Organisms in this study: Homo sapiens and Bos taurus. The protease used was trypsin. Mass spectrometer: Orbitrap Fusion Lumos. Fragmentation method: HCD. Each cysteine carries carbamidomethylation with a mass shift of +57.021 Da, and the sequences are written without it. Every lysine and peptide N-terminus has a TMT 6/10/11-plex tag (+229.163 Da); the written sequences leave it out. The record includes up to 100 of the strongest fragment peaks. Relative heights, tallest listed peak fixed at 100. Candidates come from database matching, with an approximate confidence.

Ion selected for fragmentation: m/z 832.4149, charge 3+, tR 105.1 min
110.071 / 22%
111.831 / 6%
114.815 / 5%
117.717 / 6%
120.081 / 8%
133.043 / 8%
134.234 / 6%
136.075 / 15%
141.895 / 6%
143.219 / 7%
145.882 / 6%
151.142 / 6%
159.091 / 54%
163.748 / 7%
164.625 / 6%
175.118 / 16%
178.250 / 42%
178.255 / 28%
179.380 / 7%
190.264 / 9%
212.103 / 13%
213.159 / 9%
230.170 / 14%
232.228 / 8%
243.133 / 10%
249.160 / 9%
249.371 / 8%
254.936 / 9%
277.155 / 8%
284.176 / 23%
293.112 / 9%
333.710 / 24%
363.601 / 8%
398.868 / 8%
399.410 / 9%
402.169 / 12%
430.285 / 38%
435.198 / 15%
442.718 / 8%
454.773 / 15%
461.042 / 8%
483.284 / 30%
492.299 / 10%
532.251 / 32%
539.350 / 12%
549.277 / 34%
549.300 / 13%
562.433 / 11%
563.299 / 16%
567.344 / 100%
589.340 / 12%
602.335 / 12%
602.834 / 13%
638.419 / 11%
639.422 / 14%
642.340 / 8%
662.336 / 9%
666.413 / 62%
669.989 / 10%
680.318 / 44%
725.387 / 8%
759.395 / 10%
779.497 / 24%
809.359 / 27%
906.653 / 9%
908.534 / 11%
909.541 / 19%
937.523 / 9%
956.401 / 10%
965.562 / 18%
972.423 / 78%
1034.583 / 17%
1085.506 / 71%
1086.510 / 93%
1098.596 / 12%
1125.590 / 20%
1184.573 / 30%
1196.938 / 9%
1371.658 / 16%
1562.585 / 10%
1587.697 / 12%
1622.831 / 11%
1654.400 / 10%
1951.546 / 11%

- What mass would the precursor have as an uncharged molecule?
  That works out to 2494.223 Da: (m/z − 1.00728) × 3.

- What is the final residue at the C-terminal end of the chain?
  Arginine, written R.

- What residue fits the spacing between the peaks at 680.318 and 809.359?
  The residue mass of glutamate (E) is 129.043, which matches the gap of 129.041.

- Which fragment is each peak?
  175.118 = y1, 549.277 = y4, 680.318 = y5, 809.359 = y6, 972.423 = y7, 1085.506 = y8, 1184.573 = y9, 1587.697 = y12, 430.285 = b2, 567.344 = b3, 284.176 = b3^2, 666.413 = b4, 333.710 = b4^2, 779.497 = b5, 908.534 = b6, 454.773 = b6^2, 965.562 = b7, 483.284 = b7^2, 1125.590 = b8, 563.299 = b8^2, 435.198 = y3-NH3, 532.251 = y4-NH3, 539.350 = a3, 638.419 = a4, 212.103 = int(PN), 213.159 = int(VL), 243.133 = int(LE), 249.160 = int(LY-CO), 277.155 = int(LY), 293.112 = int(YE), 110.071 = Imm-H, 133.043 = Imm-C(cam), 136.075 = Imm-Y, 159.091 = Imm-W, 230.170 = whole tag, 1086.510 = y8 13C

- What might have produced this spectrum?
  #1 SLHVLEGCWVLYEMPNYR (confidence 0.99)

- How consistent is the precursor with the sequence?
  The m/z should be 832.4186 in theory, so the error is -4.5 ppm.

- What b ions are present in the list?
  b2, b3, b4, b5, b6, b7 and b8.